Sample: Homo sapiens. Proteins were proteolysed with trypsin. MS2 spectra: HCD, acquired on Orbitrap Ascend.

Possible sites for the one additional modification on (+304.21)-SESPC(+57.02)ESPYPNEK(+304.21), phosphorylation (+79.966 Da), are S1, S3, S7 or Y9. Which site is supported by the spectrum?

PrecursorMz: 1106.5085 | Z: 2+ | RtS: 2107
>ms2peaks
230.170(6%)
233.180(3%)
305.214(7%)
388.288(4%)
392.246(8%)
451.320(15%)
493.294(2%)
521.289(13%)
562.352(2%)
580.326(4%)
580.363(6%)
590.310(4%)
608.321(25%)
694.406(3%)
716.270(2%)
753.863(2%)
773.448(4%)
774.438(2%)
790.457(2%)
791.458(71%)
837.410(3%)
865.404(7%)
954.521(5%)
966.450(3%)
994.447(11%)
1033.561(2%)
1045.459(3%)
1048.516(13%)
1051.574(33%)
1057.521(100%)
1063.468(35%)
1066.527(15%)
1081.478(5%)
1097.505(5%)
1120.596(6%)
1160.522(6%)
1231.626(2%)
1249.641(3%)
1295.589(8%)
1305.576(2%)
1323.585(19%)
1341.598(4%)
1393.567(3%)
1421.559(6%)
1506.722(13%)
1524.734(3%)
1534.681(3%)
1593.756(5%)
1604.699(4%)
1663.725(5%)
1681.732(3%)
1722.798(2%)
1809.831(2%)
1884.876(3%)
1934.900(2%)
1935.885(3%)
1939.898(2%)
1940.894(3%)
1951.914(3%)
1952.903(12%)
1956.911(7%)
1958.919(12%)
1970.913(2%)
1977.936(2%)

The position is S7, as in (+304.21)-SESPC(+57.02)ES(+79.97)PYPNEK(+304.21). Evidence: y5 at 954.521 and y6 at 1051.574. Fits S7. Does not fit Y9. A modification at S7 accounts for b3 at 608.321, b5 at 865.404 and b6 at 994.447, whereas one at S3 does not. What is seen for b2 at 521.289, b3 at 608.321 and b6 at 994.447 fits S7 and does not fit S1.

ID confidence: high, 99%
What each peak is: 305.214 (intact tag); 392.246 (b1); 451.320 (y1); 493.294 (a2); 521.289 (b2); 562.352 (y2-H2O); 580.326 (a3); 580.363 (y2); 590.310 (b3-H2O); 608.321 (b3); 694.406 (y3); 753.863 (y10-H3PO4++); 773.448 (y4-H2O); 774.438 (y4-NH3); 791.458 (y4); 837.410 (a5); 865.404 (b5); 954.521 (y5); 966.450 (a6); 994.447 (b6); 1033.561 (y6-H2O); 1051.574 (y6); 1057.521 (precursor-H3PO4++); 1063.468 (b7-H3PO4); 1097.505 (precursor-H2O++); 1120.596 (y7-H3PO4); 1160.522 (b8-H3PO4); 1249.641 (y8-H3PO4); 1323.585 (b9-H3PO4); 1393.567 (a9); 1421.559 (b9); 1506.722 (y10-H3PO4); 1534.681 (b11-H3PO4); 1593.756 (y11-H3PO4); 1604.699 (y10); 1663.725 (b12-H3PO4); 1722.798 (y12-H3PO4)